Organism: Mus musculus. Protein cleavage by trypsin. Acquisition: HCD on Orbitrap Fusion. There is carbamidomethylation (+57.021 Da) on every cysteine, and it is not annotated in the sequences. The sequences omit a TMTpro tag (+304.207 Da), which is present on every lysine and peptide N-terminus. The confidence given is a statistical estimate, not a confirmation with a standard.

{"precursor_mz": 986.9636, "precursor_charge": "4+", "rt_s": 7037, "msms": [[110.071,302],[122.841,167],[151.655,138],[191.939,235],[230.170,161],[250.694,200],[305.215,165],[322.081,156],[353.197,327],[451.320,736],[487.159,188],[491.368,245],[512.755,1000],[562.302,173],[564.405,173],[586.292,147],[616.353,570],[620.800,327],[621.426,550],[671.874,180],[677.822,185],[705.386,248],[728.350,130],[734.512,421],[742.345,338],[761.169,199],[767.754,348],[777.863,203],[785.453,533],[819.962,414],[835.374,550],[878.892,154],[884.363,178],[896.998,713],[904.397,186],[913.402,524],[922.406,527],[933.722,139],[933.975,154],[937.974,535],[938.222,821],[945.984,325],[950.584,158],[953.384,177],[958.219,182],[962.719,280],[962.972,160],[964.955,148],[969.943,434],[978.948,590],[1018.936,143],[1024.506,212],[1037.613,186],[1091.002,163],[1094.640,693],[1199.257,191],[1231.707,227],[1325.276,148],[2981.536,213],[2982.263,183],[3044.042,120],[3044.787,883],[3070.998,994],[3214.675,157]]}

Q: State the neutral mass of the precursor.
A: Subtract 1.00728 from the m/z and multiply the result by 4: 3943.825 Da.

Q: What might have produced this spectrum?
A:
1. REDGFDFS(+79.97)NEADSSIPGS(+79.97)PIQHGSTDLGIK	confident

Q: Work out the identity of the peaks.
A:
b6++: 512.755
y1+: 451.320
y15-H3PO4++: 896.998
y8+: 1094.640
b15-H3PO4++: 978.948
y9++: 616.353
y3+: 621.426
b12-H3PO4++: 835.374
y12++: 785.453
b14-H3PO4++: 922.406
y4+: 734.512
y13-H3PO4++: 819.962
b10-H3PO4++: 742.345
b3++: 353.197
b8-H3PO4++: 620.800
y15++: 945.984
immonium H: 110.071
b3+: 705.386
y9+: 1231.707
b6+: 1024.506
b11-H3PO4++: 777.863
y7+: 1037.613
b9-H3PO4++: 677.822
y10-NH3++: 671.874
b12++: 884.363
y2+: 564.405
tag ion: 305.215
y6+: 950.584
int PGS(+79.97): 322.081
b13-H3PO4++: 878.892
b7++: 586.292
b15-H2O++: 1018.936